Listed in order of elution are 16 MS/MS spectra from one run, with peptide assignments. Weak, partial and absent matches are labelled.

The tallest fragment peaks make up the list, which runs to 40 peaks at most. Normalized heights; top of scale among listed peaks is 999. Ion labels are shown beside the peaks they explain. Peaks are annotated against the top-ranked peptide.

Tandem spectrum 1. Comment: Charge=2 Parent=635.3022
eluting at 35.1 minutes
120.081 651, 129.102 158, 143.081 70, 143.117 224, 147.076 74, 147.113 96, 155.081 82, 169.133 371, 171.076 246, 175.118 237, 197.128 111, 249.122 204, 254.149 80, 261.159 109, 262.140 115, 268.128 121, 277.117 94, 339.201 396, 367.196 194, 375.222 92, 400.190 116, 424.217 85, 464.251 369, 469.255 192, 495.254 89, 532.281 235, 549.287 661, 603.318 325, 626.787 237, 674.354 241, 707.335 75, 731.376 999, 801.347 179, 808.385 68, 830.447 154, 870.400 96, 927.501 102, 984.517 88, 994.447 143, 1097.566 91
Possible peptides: not identified
Neutral mass: 1268.590 Da

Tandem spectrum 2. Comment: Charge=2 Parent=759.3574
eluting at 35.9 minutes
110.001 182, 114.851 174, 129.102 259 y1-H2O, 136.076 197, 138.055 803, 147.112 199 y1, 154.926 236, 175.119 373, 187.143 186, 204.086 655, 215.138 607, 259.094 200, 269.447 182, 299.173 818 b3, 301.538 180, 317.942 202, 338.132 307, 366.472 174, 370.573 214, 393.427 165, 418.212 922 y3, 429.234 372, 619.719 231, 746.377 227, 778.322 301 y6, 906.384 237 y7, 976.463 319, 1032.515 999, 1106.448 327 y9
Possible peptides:
1) VAQLEAQCQEPC(pam)K, 75%
2) anything else, 25%
Neutral mass: 1516.700 Da

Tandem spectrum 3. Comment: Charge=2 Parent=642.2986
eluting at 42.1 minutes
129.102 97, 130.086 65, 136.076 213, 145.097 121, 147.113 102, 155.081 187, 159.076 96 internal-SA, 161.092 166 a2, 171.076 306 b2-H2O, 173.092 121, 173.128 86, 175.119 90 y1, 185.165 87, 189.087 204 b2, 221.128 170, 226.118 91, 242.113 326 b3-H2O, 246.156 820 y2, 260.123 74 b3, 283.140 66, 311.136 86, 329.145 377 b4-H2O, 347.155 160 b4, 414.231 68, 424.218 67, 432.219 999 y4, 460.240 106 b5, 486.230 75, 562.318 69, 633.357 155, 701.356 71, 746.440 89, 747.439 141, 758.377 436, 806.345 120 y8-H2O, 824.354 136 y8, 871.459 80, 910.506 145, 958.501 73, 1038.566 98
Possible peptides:
1) TSASIGSLC(diox)ADAR, 85%
2) anything else, 15%
Chemical formula: C49H86N16O22S
Bonds covered: 7 of 12
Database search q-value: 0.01
Taxon: Homo sapiens
Neutral mass: 1282.583 Da

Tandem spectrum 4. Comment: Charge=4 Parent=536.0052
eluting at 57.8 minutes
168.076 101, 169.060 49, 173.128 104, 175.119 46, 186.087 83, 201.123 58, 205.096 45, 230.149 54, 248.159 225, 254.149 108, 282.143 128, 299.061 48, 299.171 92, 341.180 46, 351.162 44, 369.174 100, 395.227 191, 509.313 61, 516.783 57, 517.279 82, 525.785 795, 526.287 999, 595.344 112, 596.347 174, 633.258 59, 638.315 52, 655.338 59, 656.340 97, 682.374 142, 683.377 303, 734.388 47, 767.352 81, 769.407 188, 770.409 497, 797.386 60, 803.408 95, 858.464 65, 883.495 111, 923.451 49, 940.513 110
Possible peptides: unassigned
Neutral mass: 2139.992 Da

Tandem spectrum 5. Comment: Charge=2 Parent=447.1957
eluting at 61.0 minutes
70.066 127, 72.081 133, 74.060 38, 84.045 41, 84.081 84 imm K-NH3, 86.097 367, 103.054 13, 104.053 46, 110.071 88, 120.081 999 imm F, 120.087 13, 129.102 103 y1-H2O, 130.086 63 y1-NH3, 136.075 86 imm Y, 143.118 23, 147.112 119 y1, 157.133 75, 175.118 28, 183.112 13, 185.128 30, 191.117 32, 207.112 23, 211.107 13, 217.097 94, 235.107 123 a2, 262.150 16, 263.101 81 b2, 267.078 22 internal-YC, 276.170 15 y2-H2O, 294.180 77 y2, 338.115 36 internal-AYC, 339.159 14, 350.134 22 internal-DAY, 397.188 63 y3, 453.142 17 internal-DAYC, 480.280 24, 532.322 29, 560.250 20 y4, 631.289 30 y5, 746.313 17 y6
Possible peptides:
1) FDAYCFK, 99%
Chemical formula: C43H56N8O11S
Bonds covered: 6 of 6
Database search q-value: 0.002
Taxon: Homo sapiens
Neutral mass: 892.377 Da

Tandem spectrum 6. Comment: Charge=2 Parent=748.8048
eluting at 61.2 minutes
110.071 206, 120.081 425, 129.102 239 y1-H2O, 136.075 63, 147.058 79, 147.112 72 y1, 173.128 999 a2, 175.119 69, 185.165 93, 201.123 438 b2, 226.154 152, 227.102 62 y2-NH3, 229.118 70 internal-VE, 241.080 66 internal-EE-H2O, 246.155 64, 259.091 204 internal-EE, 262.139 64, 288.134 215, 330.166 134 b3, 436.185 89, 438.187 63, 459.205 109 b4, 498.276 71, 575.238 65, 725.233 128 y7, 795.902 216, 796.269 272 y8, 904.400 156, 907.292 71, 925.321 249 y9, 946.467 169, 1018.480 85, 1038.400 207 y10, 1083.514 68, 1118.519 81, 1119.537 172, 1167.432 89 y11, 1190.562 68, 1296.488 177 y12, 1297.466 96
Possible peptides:
1) TVEEIEACM(ox)AGCD(-h2o)K, 55%
2) anything else, 45%
Neutral mass: 1495.595 Da

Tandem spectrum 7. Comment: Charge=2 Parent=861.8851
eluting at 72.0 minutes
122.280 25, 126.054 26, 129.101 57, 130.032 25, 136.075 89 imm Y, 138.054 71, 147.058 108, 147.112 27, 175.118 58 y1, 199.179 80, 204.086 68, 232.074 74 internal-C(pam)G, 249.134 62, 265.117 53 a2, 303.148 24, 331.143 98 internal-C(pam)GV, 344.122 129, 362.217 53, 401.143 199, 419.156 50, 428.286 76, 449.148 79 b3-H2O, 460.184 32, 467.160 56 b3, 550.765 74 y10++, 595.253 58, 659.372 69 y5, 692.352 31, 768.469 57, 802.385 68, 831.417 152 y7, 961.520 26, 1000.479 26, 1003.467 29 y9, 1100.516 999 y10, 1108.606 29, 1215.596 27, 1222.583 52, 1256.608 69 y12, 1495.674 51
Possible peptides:
1) EYC(pam)GVPGDGDEELLR, 40%
2) anything else, 60%
Neutral mass: 1721.756 Da

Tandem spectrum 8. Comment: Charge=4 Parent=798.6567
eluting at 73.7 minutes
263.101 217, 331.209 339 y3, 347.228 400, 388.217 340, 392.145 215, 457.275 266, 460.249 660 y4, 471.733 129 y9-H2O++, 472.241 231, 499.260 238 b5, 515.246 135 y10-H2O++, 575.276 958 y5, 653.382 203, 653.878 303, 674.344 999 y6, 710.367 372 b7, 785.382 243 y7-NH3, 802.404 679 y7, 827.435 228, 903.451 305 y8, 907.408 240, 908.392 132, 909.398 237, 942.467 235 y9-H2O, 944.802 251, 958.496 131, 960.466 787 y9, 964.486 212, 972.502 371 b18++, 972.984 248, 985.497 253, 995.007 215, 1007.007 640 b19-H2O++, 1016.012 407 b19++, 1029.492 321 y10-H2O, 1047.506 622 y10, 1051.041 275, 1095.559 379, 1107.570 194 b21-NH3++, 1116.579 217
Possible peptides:
1) GSPTRPNPPVRN(deam)LHQSGFSLSGTQVDEGVR as its M+1 isotope, 70%
2) GSPTRPNPPVRNLHQ(deam)SGFSLSGTQVDEGVR as its M+1 isotope, 20%
Taxon: Homo sapiens
Neutral mass: 3190.598 Da (M+1 peak)

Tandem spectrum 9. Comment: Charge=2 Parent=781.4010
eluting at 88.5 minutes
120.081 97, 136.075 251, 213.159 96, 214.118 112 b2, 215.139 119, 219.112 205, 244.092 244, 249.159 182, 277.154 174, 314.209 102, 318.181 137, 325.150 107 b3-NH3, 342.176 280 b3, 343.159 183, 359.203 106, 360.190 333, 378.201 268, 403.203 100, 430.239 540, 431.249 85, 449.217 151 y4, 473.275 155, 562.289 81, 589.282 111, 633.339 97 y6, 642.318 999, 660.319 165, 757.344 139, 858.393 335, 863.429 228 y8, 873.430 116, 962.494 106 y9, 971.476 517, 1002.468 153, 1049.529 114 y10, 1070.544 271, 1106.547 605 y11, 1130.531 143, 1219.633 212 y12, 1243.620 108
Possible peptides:
1) VNQIGSVTEAIQACK as its M+1 isotope, 70%
2) VNQ(deam)IGSVTEAIQACK, 10%
3) VN(deam)QIGSVTEAIQACK, 10%
Taxon: Homo sapiens
Neutral mass: 1560.787 Da (M+1 peak)

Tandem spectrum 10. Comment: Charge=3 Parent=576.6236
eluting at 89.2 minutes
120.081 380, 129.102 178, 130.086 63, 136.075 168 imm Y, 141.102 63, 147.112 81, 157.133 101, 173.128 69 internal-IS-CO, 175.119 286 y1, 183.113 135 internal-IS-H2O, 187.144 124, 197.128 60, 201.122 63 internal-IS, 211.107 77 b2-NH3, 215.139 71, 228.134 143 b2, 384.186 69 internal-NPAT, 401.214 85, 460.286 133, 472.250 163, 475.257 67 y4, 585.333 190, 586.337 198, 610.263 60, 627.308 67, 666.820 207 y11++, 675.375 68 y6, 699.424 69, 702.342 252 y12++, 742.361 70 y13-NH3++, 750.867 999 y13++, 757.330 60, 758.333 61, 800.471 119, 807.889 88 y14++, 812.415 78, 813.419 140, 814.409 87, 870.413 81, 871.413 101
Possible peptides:
1) LNPATEYEISLNSVR + a sodium ion in place of a proton (+21.982 Da) (site open), 90%
Taxon: Homo sapiens
Neutral mass: 1726.849 Da

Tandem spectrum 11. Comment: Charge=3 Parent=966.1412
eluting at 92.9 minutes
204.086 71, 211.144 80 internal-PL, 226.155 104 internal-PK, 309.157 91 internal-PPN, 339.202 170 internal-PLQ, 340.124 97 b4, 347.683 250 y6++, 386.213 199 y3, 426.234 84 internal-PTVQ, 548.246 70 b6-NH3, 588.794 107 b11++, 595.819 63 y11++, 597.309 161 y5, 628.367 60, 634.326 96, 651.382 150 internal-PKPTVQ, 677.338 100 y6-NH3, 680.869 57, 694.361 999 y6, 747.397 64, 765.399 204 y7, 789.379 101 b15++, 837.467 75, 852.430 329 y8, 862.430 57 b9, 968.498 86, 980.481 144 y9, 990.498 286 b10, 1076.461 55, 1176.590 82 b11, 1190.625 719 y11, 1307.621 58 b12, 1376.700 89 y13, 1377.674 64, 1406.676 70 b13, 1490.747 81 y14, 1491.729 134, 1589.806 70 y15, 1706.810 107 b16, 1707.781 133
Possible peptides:
1) AN(-nh3)GNPKPTVQWMVNGEPLQSAPPNPNR, 35%
2) ANGN(-nh3)PKPTVQWMVNGEPLQSAPPNPNR, 35%
3) anything else, 30%
Neutral mass: 2895.402 Da

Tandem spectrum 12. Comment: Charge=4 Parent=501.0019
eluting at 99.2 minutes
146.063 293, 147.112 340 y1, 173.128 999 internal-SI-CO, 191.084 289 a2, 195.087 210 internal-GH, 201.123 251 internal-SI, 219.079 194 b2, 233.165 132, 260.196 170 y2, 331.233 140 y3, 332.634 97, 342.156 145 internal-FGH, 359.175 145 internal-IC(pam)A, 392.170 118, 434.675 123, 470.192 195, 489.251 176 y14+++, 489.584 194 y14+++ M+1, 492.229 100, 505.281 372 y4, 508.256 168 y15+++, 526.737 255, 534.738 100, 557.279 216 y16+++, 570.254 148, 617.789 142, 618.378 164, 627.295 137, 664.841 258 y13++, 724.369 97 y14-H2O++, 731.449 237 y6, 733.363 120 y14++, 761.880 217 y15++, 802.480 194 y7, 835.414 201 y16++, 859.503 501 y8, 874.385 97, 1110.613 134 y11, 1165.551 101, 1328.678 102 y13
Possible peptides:
1) MSIFGHSMGGHGALIC(pam)ALK, 90%
Chemical formula: C87H141N25O23S3
Bonds covered: 13 of 18
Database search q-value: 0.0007
Taxon: Homo sapiens
Neutral mass: 1999.978 Da

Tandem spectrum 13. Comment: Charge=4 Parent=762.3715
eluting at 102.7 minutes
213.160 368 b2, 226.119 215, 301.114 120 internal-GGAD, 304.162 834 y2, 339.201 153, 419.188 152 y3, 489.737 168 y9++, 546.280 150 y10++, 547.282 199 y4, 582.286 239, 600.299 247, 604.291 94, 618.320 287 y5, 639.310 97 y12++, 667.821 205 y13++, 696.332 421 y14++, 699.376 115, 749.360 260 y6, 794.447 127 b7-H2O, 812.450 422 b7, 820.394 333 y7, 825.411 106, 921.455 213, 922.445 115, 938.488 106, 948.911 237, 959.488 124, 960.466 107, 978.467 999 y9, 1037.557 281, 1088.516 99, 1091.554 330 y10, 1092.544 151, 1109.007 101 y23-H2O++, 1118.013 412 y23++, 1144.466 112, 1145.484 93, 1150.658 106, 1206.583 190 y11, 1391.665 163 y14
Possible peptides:
1) VLEDNKLP(ox)GAICS(-h2o)LTCGGADIGTAMAKDER, 40%
2) anything else, 60%
Neutral mass: 3045.457 Da

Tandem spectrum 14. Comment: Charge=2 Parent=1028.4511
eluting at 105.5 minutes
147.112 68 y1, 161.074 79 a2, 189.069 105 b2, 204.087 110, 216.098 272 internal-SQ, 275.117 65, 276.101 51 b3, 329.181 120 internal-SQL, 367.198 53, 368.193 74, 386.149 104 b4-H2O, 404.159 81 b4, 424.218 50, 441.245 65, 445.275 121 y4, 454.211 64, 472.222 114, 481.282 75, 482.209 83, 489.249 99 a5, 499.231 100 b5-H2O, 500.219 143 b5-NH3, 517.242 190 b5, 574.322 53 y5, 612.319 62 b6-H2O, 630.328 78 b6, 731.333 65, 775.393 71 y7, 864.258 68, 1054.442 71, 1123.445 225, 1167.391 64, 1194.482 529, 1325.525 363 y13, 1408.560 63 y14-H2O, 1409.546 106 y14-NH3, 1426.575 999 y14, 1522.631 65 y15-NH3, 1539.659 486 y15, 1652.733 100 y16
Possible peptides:
1) GMSQLITM(ox)ACGS(-h2o)CSNENALK, 75%
2) anything else, 25%
Neutral mass: 2054.888 Da

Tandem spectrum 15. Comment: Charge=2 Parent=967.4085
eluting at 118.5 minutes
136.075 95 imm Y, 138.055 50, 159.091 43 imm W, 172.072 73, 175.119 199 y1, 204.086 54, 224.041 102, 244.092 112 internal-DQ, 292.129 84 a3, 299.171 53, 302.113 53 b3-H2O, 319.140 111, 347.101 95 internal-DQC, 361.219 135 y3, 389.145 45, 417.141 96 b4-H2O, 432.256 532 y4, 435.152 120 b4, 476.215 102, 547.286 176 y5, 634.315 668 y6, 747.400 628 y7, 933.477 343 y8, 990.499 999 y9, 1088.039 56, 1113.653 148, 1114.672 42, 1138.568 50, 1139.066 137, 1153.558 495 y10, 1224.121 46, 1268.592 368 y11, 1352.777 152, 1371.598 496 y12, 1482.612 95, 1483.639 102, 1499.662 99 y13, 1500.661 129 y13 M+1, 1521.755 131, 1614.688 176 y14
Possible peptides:
1) N(deam)GFDQCDYGWLSDASVR, 50%
2) NGFDQCDYGWLSDASVR as its M+1 isotope, 35%
3) anything else, 15%
Taxon: Homo sapiens
Neutral mass: 1932.802 Da

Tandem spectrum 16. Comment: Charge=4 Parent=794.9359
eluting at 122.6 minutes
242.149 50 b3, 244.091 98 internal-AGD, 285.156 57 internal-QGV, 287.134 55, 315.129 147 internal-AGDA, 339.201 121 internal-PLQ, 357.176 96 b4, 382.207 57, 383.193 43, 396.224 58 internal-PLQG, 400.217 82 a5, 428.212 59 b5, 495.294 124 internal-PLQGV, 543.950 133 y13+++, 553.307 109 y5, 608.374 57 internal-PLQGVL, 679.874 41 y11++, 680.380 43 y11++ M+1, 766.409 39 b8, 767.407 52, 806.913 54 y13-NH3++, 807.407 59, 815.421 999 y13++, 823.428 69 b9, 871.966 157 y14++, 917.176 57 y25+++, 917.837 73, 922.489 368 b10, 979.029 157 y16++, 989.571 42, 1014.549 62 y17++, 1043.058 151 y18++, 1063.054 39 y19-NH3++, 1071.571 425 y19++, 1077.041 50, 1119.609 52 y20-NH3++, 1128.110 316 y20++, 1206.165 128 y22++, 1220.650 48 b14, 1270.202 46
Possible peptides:
1) IAGDAPLQGVLGGALTIPC(pam)HVHYLRPPPSR, 70%
2) anything else, 30%
Neutral mass: 3175.714 Da

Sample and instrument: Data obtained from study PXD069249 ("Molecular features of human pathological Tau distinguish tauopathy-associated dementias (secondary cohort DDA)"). Organism of origin: Homo sapiens. Sample conditions: material: brain tissue, Brodmann area 39; extract: sarkosyl-insoluble fraction; clinical group: progressive supranuclear palsy. Protease: trypsin. MS instrument: Q Exactive HF | fragmentation: HCD.